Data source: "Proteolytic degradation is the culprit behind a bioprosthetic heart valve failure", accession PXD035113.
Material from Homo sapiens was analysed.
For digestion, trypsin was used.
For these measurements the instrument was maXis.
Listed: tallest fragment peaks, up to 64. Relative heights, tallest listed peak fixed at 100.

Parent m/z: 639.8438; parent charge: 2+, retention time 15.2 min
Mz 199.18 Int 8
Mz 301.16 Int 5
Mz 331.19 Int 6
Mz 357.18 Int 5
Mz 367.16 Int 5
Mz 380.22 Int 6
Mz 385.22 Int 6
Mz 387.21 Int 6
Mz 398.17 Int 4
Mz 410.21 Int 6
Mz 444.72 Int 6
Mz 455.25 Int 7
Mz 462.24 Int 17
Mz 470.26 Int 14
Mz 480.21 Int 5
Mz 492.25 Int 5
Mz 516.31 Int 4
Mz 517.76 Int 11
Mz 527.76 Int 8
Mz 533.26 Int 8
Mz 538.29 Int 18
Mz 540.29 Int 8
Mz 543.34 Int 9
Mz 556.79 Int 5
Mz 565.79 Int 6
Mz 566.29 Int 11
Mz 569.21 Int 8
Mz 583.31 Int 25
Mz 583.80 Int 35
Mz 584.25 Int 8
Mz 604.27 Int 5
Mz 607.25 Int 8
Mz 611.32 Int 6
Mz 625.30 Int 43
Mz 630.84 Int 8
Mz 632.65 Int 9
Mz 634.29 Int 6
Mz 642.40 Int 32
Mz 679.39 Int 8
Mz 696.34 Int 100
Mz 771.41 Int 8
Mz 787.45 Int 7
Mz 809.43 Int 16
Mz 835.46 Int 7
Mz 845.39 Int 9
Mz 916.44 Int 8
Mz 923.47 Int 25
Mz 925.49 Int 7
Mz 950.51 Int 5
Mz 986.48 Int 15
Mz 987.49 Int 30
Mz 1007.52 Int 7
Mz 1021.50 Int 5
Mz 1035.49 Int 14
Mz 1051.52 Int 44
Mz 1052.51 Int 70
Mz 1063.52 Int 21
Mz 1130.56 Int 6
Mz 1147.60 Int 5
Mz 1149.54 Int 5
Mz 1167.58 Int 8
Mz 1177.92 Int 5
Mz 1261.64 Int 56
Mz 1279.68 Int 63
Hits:
* ILENIASHEPR (confident)
Chemical formula: C55H91N17O18
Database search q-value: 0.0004
Species: Homo sapiens
Stretches of unproven order: S7-E9, P10-R11
Peak labels:
Mz 199.18 Int 8 a2
Mz 301.16 Int 5 unknown
Mz 331.19 Int 6 unknown
Mz 357.18 Int 5 internal LEN
Mz 367.16 Int 5 unknown
Mz 380.22 Int 6 unknown
Mz 385.22 Int 6 unknown
Mz 387.21 Int 6 unknown
Mz 398.17 Int 4 unknown
Mz 410.21 Int 6 unknown
Mz 444.72 Int 6 unknown
Mz 455.25 Int 7 unknown
Mz 462.24 Int 17 y8^2
Mz 470.26 Int 14 b4
Mz 480.21 Int 5 unknown
Mz 492.25 Int 5 unknown
Mz 516.31 Int 4 unknown
Mz 517.76 Int 11 y9-H2O^2
Mz 527.76 Int 8 unknown
Mz 533.26 Int 8 unknown
Mz 538.29 Int 18 unknown
Mz 540.29 Int 8 unknown
Mz 543.34 Int 9 unknown
Mz 556.79 Int 5 unknown
Mz 565.79 Int 6 unknown
Mz 566.29 Int 11 unknown
Mz 569.21 Int 8 unknown
Mz 583.31 Int 25 y10^2
Mz 583.80 Int 35 unknown
Mz 584.25 Int 8 unknown
Mz 604.27 Int 5 unknown
Mz 607.25 Int 8 unknown
Mz 611.32 Int 6 unknown
Mz 625.30 Int 43 y5
Mz 630.84 Int 8 parent-H2O^2
Mz 632.65 Int 9 unknown
Mz 634.29 Int 6 unknown
Mz 642.40 Int 32 unknown
Mz 679.39 Int 8 unknown
Mz 696.34 Int 100 y6
Mz 771.41 Int 8 unknown
Mz 787.45 Int 7 unknown
Mz 809.43 Int 16 y7
Mz 835.46 Int 7 unknown
Mz 845.39 Int 9 unknown
Mz 916.44 Int 8 unknown
Mz 923.47 Int 25 y8
Mz 925.49 Int 7 unknown
Mz 950.51 Int 5 unknown
Mz 986.48 Int 15 unknown
Mz 987.49 Int 30 unknown
Mz 1007.52 Int 7 b9
Mz 1021.50 Int 5 unknown
Mz 1035.49 Int 14 y9-NH3
Mz 1051.52 Int 44 unknown
Mz 1052.51 Int 70 y9
Mz 1063.52 Int 21 unknown
Mz 1130.56 Int 6 unknown
Mz 1147.60 Int 5 y10-H2O
Mz 1149.54 Int 5 unknown
Mz 1167.58 Int 8 unknown
Mz 1177.92 Int 5 unknown
Mz 1261.64 Int 56 unknown
Mz 1279.68 Int 63 unknown